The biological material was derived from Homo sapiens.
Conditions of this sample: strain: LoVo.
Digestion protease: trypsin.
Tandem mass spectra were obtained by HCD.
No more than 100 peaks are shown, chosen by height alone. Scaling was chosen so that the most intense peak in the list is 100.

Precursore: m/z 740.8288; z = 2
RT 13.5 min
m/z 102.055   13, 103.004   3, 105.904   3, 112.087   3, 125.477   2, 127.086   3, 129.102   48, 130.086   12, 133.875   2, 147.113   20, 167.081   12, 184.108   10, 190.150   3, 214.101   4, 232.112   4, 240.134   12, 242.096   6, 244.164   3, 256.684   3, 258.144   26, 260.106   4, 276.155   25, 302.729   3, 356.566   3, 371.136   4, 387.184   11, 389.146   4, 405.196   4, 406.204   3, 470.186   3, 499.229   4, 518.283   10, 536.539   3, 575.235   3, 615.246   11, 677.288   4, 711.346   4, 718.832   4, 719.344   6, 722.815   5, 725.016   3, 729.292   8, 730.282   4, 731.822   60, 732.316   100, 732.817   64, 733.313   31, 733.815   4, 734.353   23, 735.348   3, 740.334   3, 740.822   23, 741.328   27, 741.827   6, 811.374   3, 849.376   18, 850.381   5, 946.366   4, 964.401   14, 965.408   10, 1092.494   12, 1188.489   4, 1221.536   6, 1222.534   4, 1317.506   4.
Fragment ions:
  147.113 y1
  276.155 y2
  405.196 y3
  518.283 y4
  734.353 y6
  849.376 y7
  964.401 y8
  1092.494 y9
  1221.536 y10
  260.106 b2
  389.146 b3
  129.102 y1-H2O
  130.086 y1-NH3
  258.144 y2-H2O
  387.184 y3-H2O
  242.096 b2-H2O
  371.136 b3-H2O
  499.229 b4-H2O
  615.246 b5-NH3
  729.292 b6-H2O
  730.282 b6-NH3
  1188.489 b10-NH3
  1317.506 b11-NH3
  232.112 a2
  731.822 p-H2O++
  732.316 p-NH3++
  740.822 p++
  102.055 immonium E
  732.817 p-NH3++ iso1
  733.313 p-NH3++ iso2
  733.815 p-NH3++ iso3
  741.328 p++ iso1
  741.827 p++ iso2
  850.381 y7 iso1
  965.408 y8 iso1
  1222.534 y10 iso1
Proposed peptide: QMEKDN[+0.9840]SELEEK
Probability: 99%
Calculated monoisotopic mass: 1479.6399 Da
Share of listed intensity explained: 84%
Protein: DNA repair protein RAD50 (RAD50, Q92878)
Species: Homo sapiens